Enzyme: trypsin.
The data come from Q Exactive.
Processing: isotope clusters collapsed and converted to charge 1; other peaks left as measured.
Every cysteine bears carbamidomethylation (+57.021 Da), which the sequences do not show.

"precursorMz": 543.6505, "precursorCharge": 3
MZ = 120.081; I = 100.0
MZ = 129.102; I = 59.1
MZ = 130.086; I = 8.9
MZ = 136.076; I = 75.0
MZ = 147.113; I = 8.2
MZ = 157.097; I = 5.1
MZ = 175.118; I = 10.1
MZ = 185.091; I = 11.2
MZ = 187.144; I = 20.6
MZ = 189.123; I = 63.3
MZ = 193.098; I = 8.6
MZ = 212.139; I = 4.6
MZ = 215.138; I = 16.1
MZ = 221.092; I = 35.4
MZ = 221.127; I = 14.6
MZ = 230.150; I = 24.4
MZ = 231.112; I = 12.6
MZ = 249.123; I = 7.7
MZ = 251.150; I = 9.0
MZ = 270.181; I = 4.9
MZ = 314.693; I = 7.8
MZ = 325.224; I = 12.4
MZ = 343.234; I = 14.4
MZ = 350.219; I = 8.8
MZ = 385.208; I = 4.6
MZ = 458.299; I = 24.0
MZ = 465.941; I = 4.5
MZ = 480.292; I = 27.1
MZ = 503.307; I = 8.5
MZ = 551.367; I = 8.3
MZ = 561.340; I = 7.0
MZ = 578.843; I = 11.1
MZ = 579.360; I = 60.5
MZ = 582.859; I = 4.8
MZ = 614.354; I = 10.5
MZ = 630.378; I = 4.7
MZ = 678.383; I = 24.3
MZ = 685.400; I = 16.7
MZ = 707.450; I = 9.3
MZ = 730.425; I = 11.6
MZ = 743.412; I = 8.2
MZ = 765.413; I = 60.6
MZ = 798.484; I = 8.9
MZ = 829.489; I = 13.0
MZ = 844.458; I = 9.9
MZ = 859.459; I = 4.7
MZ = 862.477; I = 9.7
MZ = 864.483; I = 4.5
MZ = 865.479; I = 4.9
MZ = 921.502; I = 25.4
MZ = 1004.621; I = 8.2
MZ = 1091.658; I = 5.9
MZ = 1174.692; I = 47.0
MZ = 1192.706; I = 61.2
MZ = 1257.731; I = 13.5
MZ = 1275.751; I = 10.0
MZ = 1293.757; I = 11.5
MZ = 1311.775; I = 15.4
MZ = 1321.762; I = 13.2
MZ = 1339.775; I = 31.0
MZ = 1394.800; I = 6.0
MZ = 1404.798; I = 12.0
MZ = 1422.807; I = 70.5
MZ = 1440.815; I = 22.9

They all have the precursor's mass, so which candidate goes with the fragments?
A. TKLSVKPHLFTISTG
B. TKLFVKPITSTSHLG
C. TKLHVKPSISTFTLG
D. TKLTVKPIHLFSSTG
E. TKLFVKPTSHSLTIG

Candidate C. The b and y ions that match come to 3 for A, 4 for B, 11 for C, 2 for D and 5 for E.

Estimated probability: 0.99
Peak annotations: 189.123 -> y2, 230.150 -> b2, 343.234 -> b3, 480.292 -> b4, 579.360 -> b5, 707.450 -> b6, 1004.621 -> b9, 1091.658 -> b10, 1192.706 -> b11, 1339.775 -> b12, 1440.815 -> b13, 212.139 -> b2-H2O, 325.224 -> b3-H2O, 1174.692 -> b11-H2O, 1321.762 -> b12-H2O, 1422.807 -> b13-H2O, 551.367 -> a5, 1311.775 -> a12, 157.097 -> int PS-CO, 185.091 -> int PS, 187.144 -> int TL-CO, 215.138 -> int TL, 221.127 -> int TF-CO, 231.112 -> int TF-H2O, 249.123 -> int TF, 251.150 -> int LH, 350.219 -> int LHV, 385.208 -> int PSIS, 120.081 -> immonium F